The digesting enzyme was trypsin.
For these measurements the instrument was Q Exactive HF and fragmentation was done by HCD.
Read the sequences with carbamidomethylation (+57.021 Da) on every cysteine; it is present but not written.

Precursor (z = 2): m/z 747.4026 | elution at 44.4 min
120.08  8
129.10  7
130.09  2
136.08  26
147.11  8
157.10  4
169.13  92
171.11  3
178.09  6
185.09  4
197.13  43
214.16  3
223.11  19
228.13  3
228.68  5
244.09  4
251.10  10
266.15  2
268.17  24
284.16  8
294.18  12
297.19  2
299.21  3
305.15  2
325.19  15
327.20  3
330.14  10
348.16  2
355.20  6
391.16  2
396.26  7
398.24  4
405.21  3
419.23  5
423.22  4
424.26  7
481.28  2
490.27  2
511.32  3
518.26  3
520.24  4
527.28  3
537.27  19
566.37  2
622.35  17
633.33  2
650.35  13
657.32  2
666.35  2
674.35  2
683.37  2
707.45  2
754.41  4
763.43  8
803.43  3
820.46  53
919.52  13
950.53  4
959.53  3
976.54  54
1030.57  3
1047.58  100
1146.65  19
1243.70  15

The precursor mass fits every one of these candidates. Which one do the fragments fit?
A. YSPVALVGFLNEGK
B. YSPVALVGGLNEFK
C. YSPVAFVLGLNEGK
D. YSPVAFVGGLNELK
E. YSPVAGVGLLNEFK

Answer E: YSPVAGVGLLNEFK.

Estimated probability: 99%
Annotation: y10 (1047.58) | PV-CO internal (169.13) | y9 (976.54) | y7 (820.46) | PV internal (197.13) | Imm-Y (136.08) | PVA internal (268.17) | y4 (537.27) | a2 (223.11) | y11 (1146.65) | y12++ (622.35) | y12 (1243.70) | PVAG internal (325.19) | y5 (650.35) | y8 (919.52) | y2 (294.18) | b3-H2O (330.14) | b2 (251.10) | y1 (147.11) | SPV internal (284.16) | y6 (763.43) | Imm-F (120.08) | PVAGV internal (424.26) | y1-H2O (129.10) | SPVA internal (355.20) | SP internal (185.09) | y3 (423.22) | y4-NH3 (520.24) | GLLN internal (398.24) | NE internal (244.09) | GV internal (157.10) | VAGV internal (327.20) | b5 (518.26) | y3-H2O (405.21) | LN internal (228.13) | VA internal (171.11) | y7-NH3 (803.43) | y5-NH3 (633.33) | b3 (348.16) | b7 (674.35) | y1-NH3 (130.09) | PVAGVG internal (481.28) | SPV-H2O internal (266.15) | a5 (490.27) | NEF internal (391.16)